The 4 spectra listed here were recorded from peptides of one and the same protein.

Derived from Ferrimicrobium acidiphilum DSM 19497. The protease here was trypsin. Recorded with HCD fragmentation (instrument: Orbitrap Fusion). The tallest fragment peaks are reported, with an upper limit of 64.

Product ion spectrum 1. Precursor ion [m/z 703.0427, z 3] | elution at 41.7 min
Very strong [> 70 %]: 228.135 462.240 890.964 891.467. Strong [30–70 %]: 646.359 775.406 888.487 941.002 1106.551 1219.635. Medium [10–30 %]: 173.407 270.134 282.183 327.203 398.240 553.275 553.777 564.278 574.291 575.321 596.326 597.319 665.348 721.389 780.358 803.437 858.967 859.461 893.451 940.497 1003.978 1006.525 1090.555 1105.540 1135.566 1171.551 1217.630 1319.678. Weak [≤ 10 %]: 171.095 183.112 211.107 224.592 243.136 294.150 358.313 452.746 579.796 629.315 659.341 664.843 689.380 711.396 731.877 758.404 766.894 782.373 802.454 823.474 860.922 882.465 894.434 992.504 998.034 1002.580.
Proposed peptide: LNVPSEHLSEIIEALPAM(+15.99)K - high
Fragment ions: 891.467 [y16²⁺ M+1], 462.240 [y4], 228.135 [b2], 890.964 [y16²⁺], 775.406 [y7], 1106.551 [b10], 1219.635 [b11], 888.487 [y8], 646.359 [y6], 941.002 [y17²⁺ M+1], 575.321 [y5], 859.461 [y16-CH4SO²⁺ M+1], 940.497 [y17²⁺], 553.777 [b10²⁺], 327.203 [b3], 398.240 [y4-CH4SO], 665.348 [y18³⁺], 858.967 [y16-CH4SO²⁺], 564.278 [internal PSEHL], 282.183 [internal ALP], 766.894 [b14²⁺], 211.107 [b2-NH3], 294.150 [y2], 243.136 [internal EI]

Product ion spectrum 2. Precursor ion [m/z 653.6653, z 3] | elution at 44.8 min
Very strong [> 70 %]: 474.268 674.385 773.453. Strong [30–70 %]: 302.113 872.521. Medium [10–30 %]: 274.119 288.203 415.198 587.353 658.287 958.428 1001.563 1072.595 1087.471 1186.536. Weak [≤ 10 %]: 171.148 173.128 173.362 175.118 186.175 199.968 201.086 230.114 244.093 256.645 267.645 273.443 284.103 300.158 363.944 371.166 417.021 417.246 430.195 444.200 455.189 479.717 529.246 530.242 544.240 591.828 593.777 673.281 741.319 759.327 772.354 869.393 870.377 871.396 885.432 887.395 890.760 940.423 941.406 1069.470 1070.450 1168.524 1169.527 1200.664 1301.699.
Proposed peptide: DWINETQAEVVSLGELR - high
Fragment ions: 674.385 [y6], 773.453 [y7], 474.268 [y4], 302.113 [b2], 872.521 [y8], 587.353 [y5], 1087.471 [b9], 274.119 [a2], 958.428 [b8], 1001.563 [y9], 658.287 [b5], 1072.595 [y10], 1186.536 [b10], 288.203 [y2], 415.198 [b3], 1070.450 [b9-NH3], 887.395 [b7], 1069.470 [b9-H2O], 941.406 [b8-NH3], 284.103 [b2-H2O], 417.246 [y3], 940.423 [b8-H2O], 759.327 [b6], 201.086 [internal AE], 741.319 [b6-H2O], 1200.664 [y11], 430.195 [internal ETQA], 244.093 [internal NE], 529.246 [b4], 1301.699 [y12], 1169.527 [b10-H2O M+1], 1168.524 [b10-H2O], 175.118 [y1], 300.158 [internal AEV], 230.114 [internal TQ], 591.828 [y11-H2O²⁺]

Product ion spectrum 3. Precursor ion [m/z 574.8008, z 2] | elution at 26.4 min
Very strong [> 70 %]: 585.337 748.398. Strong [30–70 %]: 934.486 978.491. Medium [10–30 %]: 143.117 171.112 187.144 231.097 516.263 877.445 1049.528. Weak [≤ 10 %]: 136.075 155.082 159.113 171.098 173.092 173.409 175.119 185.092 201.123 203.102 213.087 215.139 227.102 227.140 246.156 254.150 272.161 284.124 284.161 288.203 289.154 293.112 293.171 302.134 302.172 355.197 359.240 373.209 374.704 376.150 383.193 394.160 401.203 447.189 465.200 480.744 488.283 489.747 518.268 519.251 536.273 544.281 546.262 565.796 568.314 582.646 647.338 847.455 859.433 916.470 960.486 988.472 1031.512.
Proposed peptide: VATEYPELAR - high
Fragment ions: 585.337 [y5], 748.398 [y6], 978.491 [y8], 877.445 [y7], 1049.528 [y9], 171.112 [b2], 231.097 [internal TE], 143.117 [a2], 516.263 [y9-H2O²⁺], 374.704 [y6²⁺], 203.102 [internal TE-CO], 293.171 [y5²⁺], 383.193 [b4-H2O], 565.796 [precursor-H2O²⁺], 254.150 [b3-H2O], 136.075 [imm(Y)], 284.124 [internal ATE-H2O], 480.744 [y8-H2O²⁺], 359.240 [y3], 272.161 [b3], 394.160 [internal TEY], 175.119 [y1], 546.262 [b5-H2O], 213.087 [internal TE-H2O], 401.203 [b4], 302.134 [internal ATE], 859.433 [y7-H2O], 376.150 [internal TEY-H2O], 373.209 [a4], 488.283 [y4], 173.092 [internal AT], 568.314 [y5-NH3], 1031.512 [y9-H2O], 489.747 [y8²⁺], 465.200 [internal ATEY], 246.156 [y2], 960.486 [y8-H2O], 155.082 [internal AT-H2O], 293.112 [internal EY], 227.102 [internal PE]
Another precursor seems to contribute: TISVTTEEIR [z=2] - 215.139 [b2], 288.203 [y2], 302.172 [b3], 647.338 [y5], 847.455 [y7], 934.486 [y8]

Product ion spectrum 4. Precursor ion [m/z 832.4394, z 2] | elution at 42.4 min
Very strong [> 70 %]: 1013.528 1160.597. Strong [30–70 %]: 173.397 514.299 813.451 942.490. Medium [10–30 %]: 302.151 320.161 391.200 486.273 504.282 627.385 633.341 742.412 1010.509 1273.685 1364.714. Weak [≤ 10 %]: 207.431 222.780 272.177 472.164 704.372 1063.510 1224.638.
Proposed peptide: ATFALFAEADLPIER - high
Fragment ions: 1160.597 [y10], 1013.528 [y9], 942.490 [y8], 514.299 [y4], 813.451 [y7], 391.200 [b4], 627.385 [y5], 742.412 [y6], 1273.685 [y11], 504.282 [b5], 320.161 [b3], 633.341 [b6-H2O], 486.273 [b5-H2O], 302.151 [b3-H2O], 704.372 [b7-H2O]

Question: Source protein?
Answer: ATP phosphoribosyltransferase (hisG, A0A0D8FT84).

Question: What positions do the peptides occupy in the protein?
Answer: ATFALFAEADLPIER (14-28), DWINETQAEVVSLGELR (71-87), VATEYPELAR (120-129), LNVPSEHLSEIIEALPAMK (224-242).

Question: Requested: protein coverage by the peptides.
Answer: 61 of 291 residues covered (21%).